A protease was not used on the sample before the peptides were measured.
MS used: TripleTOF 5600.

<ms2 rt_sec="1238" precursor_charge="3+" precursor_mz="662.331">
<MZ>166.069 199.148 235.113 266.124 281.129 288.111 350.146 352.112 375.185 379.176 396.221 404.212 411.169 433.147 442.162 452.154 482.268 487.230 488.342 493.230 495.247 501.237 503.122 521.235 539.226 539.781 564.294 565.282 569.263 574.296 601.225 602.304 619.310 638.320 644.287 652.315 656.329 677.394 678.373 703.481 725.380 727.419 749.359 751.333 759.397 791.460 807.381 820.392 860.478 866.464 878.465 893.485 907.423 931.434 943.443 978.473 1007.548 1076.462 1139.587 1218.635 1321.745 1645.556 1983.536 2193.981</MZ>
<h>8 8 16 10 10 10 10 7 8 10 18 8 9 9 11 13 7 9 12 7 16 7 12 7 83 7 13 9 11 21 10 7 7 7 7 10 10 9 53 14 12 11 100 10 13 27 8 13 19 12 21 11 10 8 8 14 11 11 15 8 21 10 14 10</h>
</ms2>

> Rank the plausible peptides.
- NPANPAILSEASAPIPHDGN | 0.99

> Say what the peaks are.
266.124 b3-NH3 | 350.146 internal PHD | 375.185 y7 2+ | 379.176 b4-H2O | 442.162 y4 | 521.235 y5-H2O | 539.226 y5 | 565.282 b6 | 652.315 y6 | 656.329 prec-H2O 3+ | 678.373 b7 | 749.359 y7 | 791.460 b8 | 820.392 y8 | 860.478 b9-H2O | 878.465 b9 | 907.423 y9 | 978.473 y10 | 1007.548 b10 | 1218.635 b13-H2O

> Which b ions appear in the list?
b6, b7, b8, b9 and b10.